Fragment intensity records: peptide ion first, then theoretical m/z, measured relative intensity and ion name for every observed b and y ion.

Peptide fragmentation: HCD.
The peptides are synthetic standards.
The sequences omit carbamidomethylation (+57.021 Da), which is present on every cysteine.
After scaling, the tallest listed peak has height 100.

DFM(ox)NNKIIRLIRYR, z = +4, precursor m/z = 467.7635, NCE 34
175.12[9] "y1"
247.65[1] "y3++"
263.10[14] "b2"
292.86[1] "y6+++"
304.19[1] "y4++"
330.55[2] "y7+++"
338.18[2] "y2"
360.73[2] "y5++"
368.25[5] "y8+++"
410.14[3] "b3"
410.94[7] "y9+++"
448.96[22] "y10+++"
486.97[100] "y11+++"
495.32[6] "y7++"
510.96[1] "b12+++"
535.98[86] "y12+++"
551.86[8] "y8++"
585.01[5] "y13+++"
615.91[5] "y9++"
672.93[5] "y10++"
729.95[3] "y11++"

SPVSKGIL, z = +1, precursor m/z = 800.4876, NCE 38
185.09[100] "b2"
284.16[82] "b3"
371.19[30] "b4"
430.30[30] "y4"
499.29[8] "b5"
517.33[10] "y5"
556.31[47] "b6"
669.39[9] "b7"

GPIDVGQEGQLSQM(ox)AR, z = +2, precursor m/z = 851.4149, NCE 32
155.08[76] "b2"
175.12[26] "y1"
246.16[9] "y2"
268.17[23] "b3"
383.19[100] "b4"
393.19[9] "y3"
482.26[33] "b5"
521.25[17] "y4"
539.28[8] "b6"
608.28[40] "y5"
667.34[8] "b7"
721.37[27] "y6"
796.38[7] "b8"
849.42[9] "y7"
906.45[53] "y8"
1035.49[41] "y9"
1163.55[22] "y10"
1220.57[100] "y11"
1319.64[27] "y12"
1434.66[30] "y13"

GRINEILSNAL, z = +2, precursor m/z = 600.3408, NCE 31
132.10[17] "y1"
203.14[24] "y2"
342.20[12] "b6++"
398.74[10] "b7++"
441.26[5] "b4"
442.25[6] "b8++"
534.79[47] "b10++"
570.30[61] "b5"
683.38[100] "b6"
796.47[98] "b7"
883.50[45] "b8"
997.54[59] "b9"
1068.58[21] "b10"